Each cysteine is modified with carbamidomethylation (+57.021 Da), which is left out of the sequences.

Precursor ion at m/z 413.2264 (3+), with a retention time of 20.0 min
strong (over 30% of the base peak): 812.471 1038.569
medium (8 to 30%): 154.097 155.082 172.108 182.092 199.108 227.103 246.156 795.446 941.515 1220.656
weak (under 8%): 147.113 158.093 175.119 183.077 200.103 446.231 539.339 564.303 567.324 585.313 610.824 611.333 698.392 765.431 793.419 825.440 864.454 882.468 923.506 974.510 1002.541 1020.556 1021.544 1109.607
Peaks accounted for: 175.119 = y1 | 246.156 = y2 | 446.231 = y4 | 812.471 = y7 | 941.515 = y8 | 1038.569 = y9 | 1109.607 = y10 | 200.103 = b2 | 158.093 = y1-NH3 | 585.313 = y5-NH3 | 698.392 = y6-NH3 | 795.446 = y7-NH3 | 923.506 = y8-H2O | 1020.556 = y9-H2O | 1021.544 = y9-NH3 | 182.092 = b2-H2O | 183.077 = b2-NH3 | 974.510 = b9-H2O | 172.108 = a2 | 199.108 = int(PE-CO) | 227.103 = int(PE) | 567.324 = int(PLRAE)
Potential peptides:
* QAPEPLRAEAR 99%
Elemental formula: C52H88N18O17; Calculated mass: 1236.6575 Da; Precursor error: -0.1 ppm; Bonds covered: 7 of 10; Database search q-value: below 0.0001; Order taken from the database: P5-R7, A8-E9

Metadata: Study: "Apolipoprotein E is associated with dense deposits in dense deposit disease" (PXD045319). The material is from Homo sapiens. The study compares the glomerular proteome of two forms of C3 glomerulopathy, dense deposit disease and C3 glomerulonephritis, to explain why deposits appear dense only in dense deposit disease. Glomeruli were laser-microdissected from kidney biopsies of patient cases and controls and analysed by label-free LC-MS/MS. Sample conditions: material: laser-microdissected glomeruli (FFPE kidney biopsy); clinical group: C3 glomerulonephritis. Digest: trypsin.